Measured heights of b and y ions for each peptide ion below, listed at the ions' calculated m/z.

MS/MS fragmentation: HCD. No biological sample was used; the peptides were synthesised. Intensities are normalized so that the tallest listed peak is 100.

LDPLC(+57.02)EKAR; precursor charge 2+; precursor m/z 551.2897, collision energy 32
mz=175.119, i=4, assignment=y1
mz=229.118, i=6, assignment=b2
mz=246.156, i=2, assignment=y2
mz=326.171, i=2, assignment=b3
mz=332.166, i=4, assignment=y5^2
mz=374.251, i=3, assignment=y3
mz=388.708, i=6, assignment=y6^2
mz=428.715, i=2, assignment=b7^2
mz=437.234, i=100, assignment=y7^2
mz=494.748, i=7, assignment=y8^2
mz=503.294, i=6, assignment=y4
mz=663.324, i=28, assignment=y5
mz=776.408, i=11, assignment=y6
mz=873.461, i=21, assignment=y7
mz=988.488, i=1, assignment=y8

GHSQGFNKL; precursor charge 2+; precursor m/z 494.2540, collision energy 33
mz=132.102, i=5, assignment=y1
mz=195.088, i=100, assignment=b2
mz=260.197, i=18, assignment=y2
mz=261.158, i=1, assignment=y4^2
mz=282.120, i=18, assignment=b3
mz=374.240, i=9, assignment=y3
mz=410.178, i=8, assignment=b4
mz=428.707, i=4, assignment=b8^2
mz=465.743, i=7, assignment=y8^2
mz=467.200, i=15, assignment=b5
mz=521.308, i=3, assignment=y4
mz=578.330, i=9, assignment=y5
mz=614.268, i=22, assignment=b6
mz=706.388, i=3, assignment=y6
mz=728.311, i=16, assignment=b7
mz=793.420, i=31, assignment=y7
mz=856.406, i=2, assignment=b8

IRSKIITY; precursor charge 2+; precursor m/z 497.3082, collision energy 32
mz=182.081, i=44, assignment=y1
mz=270.192, i=5, assignment=b2
mz=283.129, i=100, assignment=y2
mz=299.705, i=11, assignment=b5^2
mz=356.247, i=19, assignment=b6^2
mz=396.213, i=3, assignment=y3
mz=406.771, i=22, assignment=b7^2
mz=485.319, i=27, assignment=b4
mz=598.404, i=61, assignment=b5
mz=711.488, i=86, assignment=b6
mz=812.535, i=6, assignment=b7

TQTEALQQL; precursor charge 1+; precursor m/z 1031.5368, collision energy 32
mz=230.114, i=100, assignment=b2
mz=260.160, i=44, assignment=y2
mz=331.161, i=33, assignment=b3
mz=388.219, i=30, assignment=y3
mz=460.204, i=30, assignment=b4
mz=531.241, i=65, assignment=b5
mz=644.325, i=29, assignment=b6

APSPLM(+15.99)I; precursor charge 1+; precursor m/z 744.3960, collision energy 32
mz=169.097, i=12, assignment=b2
mz=256.129, i=9, assignment=b3
mz=279.137, i=55, assignment=y2
mz=353.182, i=9, assignment=b4
mz=392.221, i=6, assignment=y3
mz=466.266, i=17, assignment=b5
mz=489.274, i=100, assignment=y4
mz=576.306, i=17, assignment=y5
mz=613.301, i=15, assignment=b6
mz=673.359, i=11, assignment=y6

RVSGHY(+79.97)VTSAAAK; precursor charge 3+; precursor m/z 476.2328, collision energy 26
mz=147.113, i=36, assignment=y1
mz=218.150, i=17, assignment=y2
mz=256.177, i=2, assignment=b2
mz=269.148, i=55, assignment=b5^2
mz=289.187, i=7, assignment=y3
mz=360.224, i=4, assignment=y4
mz=390.663, i=100, assignment=b6^2
mz=400.230, i=20, assignment=b4
mz=440.197, i=51, assignment=b7^2
mz=447.256, i=13, assignment=y5
mz=490.721, i=26, assignment=b8^2
mz=514.234, i=8, assignment=y9^2
mz=534.237, i=30, assignment=b9^2
mz=537.289, i=21, assignment=b5
mz=542.745, i=3, assignment=y10^2
mz=548.304, i=47, assignment=y6
mz=569.756, i=47, assignment=b10^2
mz=586.261, i=8, assignment=y11^2
mz=605.274, i=77, assignment=b11^2
mz=635.795, i=4, assignment=y12^2
mz=640.793, i=18, assignment=b12^2
mz=647.372, i=33, assignment=y7
mz=780.319, i=3, assignment=b6
mz=879.387, i=3, assignment=b7
mz=890.402, i=32, assignment=y8

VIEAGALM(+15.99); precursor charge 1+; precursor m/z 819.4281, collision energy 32
mz=166.053, i=100, assignment=y1
mz=213.160, i=35, assignment=b2
mz=279.137, i=92, assignment=y2
mz=342.202, i=18, assignment=b3
mz=350.174, i=17, assignment=y3
mz=407.196, i=22, assignment=y4
mz=470.261, i=15, assignment=b5
mz=478.233, i=28, assignment=y5
mz=541.298, i=52, assignment=b6

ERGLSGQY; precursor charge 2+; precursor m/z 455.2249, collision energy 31
mz=182.081, i=100, assignment=y1
mz=286.151, i=10, assignment=b2
mz=343.172, i=7, assignment=b3
mz=456.257, i=35, assignment=b4
mz=543.289, i=56, assignment=b5
mz=600.310, i=86, assignment=b6
mz=728.369, i=97, assignment=b7

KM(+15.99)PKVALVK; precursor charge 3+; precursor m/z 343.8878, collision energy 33
mz=147.113, i=100, assignment=y1
mz=246.181, i=69, assignment=y2
mz=276.138, i=17, assignment=b2
mz=359.265, i=22, assignment=y3
mz=373.190, i=11, assignment=b3
mz=377.763, i=17, assignment=y7^2
mz=430.302, i=64, assignment=y4
mz=451.281, i=3, assignment=y8^2
mz=501.285, i=6, assignment=b4
mz=529.371, i=25, assignment=y5
mz=600.354, i=6, assignment=b5
mz=657.466, i=8, assignment=y6

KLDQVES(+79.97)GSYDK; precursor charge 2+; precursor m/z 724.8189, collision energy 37
mz=147.113, i=66, assignment=y1
mz=262.140, i=100, assignment=y2
mz=357.213, i=25, assignment=b3
mz=425.203, i=31, assignment=y3
mz=512.235, i=28, assignment=y4
mz=569.257, i=28, assignment=y5
mz=584.340, i=22, assignment=b5